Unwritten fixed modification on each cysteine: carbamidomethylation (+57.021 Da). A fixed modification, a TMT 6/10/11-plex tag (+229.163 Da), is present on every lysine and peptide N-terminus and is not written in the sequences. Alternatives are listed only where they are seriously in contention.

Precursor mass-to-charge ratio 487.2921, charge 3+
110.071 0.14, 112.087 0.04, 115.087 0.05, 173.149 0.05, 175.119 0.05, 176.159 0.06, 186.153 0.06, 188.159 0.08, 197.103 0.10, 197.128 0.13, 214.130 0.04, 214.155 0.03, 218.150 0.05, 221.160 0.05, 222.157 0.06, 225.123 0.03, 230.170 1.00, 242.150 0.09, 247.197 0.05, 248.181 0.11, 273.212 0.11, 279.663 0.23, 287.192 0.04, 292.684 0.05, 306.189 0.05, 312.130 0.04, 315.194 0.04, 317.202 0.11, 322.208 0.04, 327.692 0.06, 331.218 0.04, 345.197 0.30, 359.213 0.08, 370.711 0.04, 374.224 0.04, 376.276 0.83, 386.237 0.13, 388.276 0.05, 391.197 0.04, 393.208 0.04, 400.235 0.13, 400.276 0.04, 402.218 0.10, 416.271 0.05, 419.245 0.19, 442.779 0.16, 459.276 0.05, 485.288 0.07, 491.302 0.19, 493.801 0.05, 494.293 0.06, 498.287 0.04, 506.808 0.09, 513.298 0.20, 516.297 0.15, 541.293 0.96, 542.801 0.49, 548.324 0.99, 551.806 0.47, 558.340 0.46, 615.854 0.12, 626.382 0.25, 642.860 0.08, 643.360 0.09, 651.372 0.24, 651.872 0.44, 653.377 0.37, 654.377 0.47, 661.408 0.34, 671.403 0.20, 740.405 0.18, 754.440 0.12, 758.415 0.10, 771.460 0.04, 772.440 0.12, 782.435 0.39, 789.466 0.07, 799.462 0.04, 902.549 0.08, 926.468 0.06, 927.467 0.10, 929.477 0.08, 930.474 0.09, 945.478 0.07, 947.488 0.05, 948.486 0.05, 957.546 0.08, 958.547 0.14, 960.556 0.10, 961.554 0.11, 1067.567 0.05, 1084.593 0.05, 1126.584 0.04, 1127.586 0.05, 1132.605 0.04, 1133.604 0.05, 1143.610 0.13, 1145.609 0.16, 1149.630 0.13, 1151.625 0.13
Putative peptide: DGRLQIGDK, 99%
Chemical formula: C57[13C]8H112N16[15N]2O19
Precursor mass error: -1.1 ppm
Explained intensity: 53%
Observed mass: 1458.854 Da
Peaks accounted for: 230.170 (tag ion), 548.324 (y3), 541.293 (b3-NH3), 376.276 (y1), 542.801 (b8 2+), 654.377 (b4-NH3), 558.340 (y8 2+), 782.435 (b5-NH3), 661.408 (y4), 345.197 (b1), 279.663 (b3 2+), 671.403 (b4), 491.302 (y2), 400.235 (b5 2+), 772.440 (y5-NH3), 317.202 (a1), 402.218 (b2), 242.150 (LQ internal), 902.549 (y6), 789.466 (y5), 485.288 (b7 2+), 327.692 (b4-NH3 2+), 1084.593 (b8), 1067.567 (b8-NH3), 771.460 (y5-H2O), 214.130 (GR internal), 799.462 (b5), 112.087 (immonium R-NH3), 374.224 (a2), 214.155 (LQ-CO internal)

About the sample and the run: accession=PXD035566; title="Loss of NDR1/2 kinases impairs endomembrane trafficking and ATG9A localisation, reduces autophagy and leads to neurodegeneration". Derived from Mus musculus. Sample conditions: strain: C57BL/6J background; material: hippocampus; time: postnatal day 20; extract: total proteome (phospho-enrichment flow-through), high-pH reversed-phase fraction; tmt mix: 5 control and 5 Ndr1/2 double knockout hippocampi; fraction: high-pH fraction 4. Protease: trypsin. Instrument: Orbitrap Eclipse; fragmentation: HCD.